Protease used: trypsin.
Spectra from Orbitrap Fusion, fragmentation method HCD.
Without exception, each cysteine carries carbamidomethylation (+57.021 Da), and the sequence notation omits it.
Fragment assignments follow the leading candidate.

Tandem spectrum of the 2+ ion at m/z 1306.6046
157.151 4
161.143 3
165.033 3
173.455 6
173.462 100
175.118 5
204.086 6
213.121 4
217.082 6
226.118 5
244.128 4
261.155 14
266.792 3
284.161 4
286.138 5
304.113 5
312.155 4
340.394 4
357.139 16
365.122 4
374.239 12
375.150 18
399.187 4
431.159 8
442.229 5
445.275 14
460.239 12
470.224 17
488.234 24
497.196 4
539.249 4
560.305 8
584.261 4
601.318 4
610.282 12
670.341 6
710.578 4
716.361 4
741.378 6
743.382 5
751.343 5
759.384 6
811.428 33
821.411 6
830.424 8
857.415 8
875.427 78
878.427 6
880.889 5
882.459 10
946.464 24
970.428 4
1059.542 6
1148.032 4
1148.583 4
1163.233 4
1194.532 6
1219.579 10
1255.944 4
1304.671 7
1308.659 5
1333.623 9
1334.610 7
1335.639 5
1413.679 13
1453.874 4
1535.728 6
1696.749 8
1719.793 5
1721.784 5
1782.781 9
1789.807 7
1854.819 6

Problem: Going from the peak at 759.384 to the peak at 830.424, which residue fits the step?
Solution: The match is alanine (A): gap 71.040, residue mass 71.037.

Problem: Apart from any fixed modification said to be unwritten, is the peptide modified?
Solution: Yes. Modification list: oxidation on M19.

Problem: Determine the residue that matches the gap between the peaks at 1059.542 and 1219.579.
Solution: Subtraction gives 160.037, which matches the residue mass of cysteine (C) with carbamidomethylation (160.031).

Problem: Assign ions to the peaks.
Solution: 217.082 [internal-DT] | 244.128 [y2-17] | 261.155 [y2] | 304.113 [internal-SDT] | 357.139 [b4-18] | 374.239 [y3] | 375.150 [b4] | 431.159 [internal-PM(ox)AD] | 445.275 [y4] | 460.239 [a5] | 470.224 [b5-18] | 488.234 [b5] | 560.305 [y5] | 601.318 [b6] | 670.341 [b7-18] | 741.378 [b8-18] | 759.384 [b8] | 811.428 [y8-64] | 830.424 [b9] | 857.415 [y8-18] | 875.427 [y8] | 946.464 [y9] | 1059.542 [y10] | 1219.579 [y11] | 1333.623 [y12] | 1535.728 [y14] | 1782.781 [y16] | 1789.807 [y17-64]

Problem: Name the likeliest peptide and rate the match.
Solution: ASDTIISAASCTTNCLAPM(ox)ADALNK (99%)

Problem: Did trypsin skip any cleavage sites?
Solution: There are none.

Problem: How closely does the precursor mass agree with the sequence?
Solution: From the calculated m/z, 1306.6037, an error of +0.7 ppm follows.